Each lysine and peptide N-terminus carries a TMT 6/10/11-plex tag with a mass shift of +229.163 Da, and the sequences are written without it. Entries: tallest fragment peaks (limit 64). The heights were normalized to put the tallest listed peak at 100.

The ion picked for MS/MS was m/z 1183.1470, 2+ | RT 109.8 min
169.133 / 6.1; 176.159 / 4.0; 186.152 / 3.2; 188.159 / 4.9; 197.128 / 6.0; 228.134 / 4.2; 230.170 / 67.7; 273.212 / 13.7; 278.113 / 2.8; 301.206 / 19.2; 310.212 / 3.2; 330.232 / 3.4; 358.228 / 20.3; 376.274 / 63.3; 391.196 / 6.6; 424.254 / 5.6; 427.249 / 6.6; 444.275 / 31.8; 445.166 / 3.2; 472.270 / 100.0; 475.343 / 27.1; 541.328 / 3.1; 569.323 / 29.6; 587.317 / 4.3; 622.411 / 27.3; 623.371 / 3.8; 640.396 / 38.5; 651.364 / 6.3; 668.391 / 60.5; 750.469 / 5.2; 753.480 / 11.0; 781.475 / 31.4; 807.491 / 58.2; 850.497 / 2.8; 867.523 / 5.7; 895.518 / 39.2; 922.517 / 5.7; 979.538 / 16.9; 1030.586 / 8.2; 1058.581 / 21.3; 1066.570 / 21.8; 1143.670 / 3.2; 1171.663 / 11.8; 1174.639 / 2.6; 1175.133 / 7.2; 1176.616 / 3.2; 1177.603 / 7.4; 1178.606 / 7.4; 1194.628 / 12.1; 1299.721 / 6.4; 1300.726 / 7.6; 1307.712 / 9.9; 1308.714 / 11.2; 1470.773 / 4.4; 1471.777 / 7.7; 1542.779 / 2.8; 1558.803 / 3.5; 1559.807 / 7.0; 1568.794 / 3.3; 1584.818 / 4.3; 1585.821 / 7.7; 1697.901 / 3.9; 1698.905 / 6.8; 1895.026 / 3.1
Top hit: AGNPVLNYLQSGDGQFVK (almost certain, 99%)
Modifications: only the fixed ones
Formula: C101[13C]8H171N25[15N]2O31
Calculated mass: 2364.2843 Da
Explained intensity: 95%
From protein: Phosphoenolpyruvate carboxykinase [GTP] (Pepck2, Q7JXB5)
Observed mass: 2364.279 Da
Order not fixed by the main ion series: none
Peak labels: y1 = 376.274 | y2 = 475.343 | y3 = 622.411 | y4 = 750.469 | y5 = 807.491 | y6 = 922.517 | y7 = 979.538 | y8 = 1066.570 | y9 = 1194.628 | y10 = 1307.712 | y11 = 1470.773 | y12 = 1584.818 | y13 = 1697.901 | b1 = 301.206 | b2 = 358.228 | b3 = 472.270 | b4 = 569.323 | b5 = 668.391 | b6 = 781.475 | b7 = 895.518 | b8 = 1058.581 | b9 = 1171.663 | b10 = 1299.721 | b13 = 1558.803 | y9-H2O = 1176.616 | y9-NH3 = 1177.603 | b5-NH3 = 651.364 | a1 = 273.212 | a2 = 330.232 | a3 = 444.275 | a4 = 541.328 | a5 = 640.396 | a6 = 753.480 | a7 = 867.523 | a8 = 1030.586 | a9 = 1143.670 | precursor-NH3^2+ = 1174.639 | int(PV-CO) = 169.133 | int(PV) = 197.128 | int(LN) = 228.134 | int(NY) = 278.113 | int(PVL) = 310.212 | int(LNY) = 391.196 | int(NPVL) = 424.254 | int(PVLNY) = 587.317 | whole tag = 230.170 | precursor-NH3^2+ isotope = 1175.133 | y9-NH3 isotope = 1178.606 | b10 isotope = 1300.726 | y10 isotope = 1308.714 | y11 isotope = 1471.777 | y12 isotope = 1585.821 | y13 isotope = 1698.905

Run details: The biological material was derived from Drosophila melanogaster. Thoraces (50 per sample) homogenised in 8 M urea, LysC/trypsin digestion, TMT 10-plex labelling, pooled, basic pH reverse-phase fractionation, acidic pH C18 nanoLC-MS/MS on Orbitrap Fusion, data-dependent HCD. Sample details: run type: fraction series; strain: w1118; material: thorax (skeletal muscle), male; mixed conditions: age 1 week and 8 weeks; fraction: 3. Enzyme used for proteolysis: trypsin. Instrument: Orbitrap Fusion; fragmentation: HCD.